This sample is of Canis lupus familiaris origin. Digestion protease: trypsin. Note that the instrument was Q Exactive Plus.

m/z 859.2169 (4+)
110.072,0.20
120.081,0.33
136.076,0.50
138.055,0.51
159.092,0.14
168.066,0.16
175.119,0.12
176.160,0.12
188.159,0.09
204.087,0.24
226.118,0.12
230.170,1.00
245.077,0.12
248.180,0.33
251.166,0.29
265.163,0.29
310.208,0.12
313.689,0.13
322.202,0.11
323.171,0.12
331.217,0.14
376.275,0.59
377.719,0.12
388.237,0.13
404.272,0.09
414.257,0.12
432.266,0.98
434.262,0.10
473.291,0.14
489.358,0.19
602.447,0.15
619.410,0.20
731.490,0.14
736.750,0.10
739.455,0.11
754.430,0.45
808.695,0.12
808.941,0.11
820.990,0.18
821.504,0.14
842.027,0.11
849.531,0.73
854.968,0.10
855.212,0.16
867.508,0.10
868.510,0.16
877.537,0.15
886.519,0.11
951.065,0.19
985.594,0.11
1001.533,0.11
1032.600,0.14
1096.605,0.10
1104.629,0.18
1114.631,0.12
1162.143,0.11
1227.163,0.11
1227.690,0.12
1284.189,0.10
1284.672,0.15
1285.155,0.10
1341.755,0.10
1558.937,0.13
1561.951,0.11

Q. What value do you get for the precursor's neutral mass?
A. Take the m/z, subtract 1.00728, multiply what remains by 4, and you get 3432.838 Da.

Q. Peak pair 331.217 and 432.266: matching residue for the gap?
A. The observed gap, 101.049, agrees with the residue mass of threonine (T), 101.048.

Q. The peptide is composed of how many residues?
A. Residues: 24.

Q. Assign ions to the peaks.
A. immonium F (120.081), immonium Y (136.076), y1 (175.119), cleaved tag (230.170), y3++ (310.208), int PPQ (323.171), b1 (331.217), a2 (404.272), b2-H2O (414.257), b2 (432.266), y3 (619.410), y15+++ (736.750), y9++ (739.455), b5 (754.430), y10++ (820.990), precursor-NH3++++ (854.968), precursor-NH3++++ isotope (855.212), b6 (867.508), y11++ (877.537), y12++ (951.065), y22+++ (1001.533), y13++ (1032.600), y15++ (1104.629), y16++ (1162.143)

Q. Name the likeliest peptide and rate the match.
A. (tmt)-TTPPQLDEDGSYFLYSK(tmt)LSVDK(tmt)SR (0.99)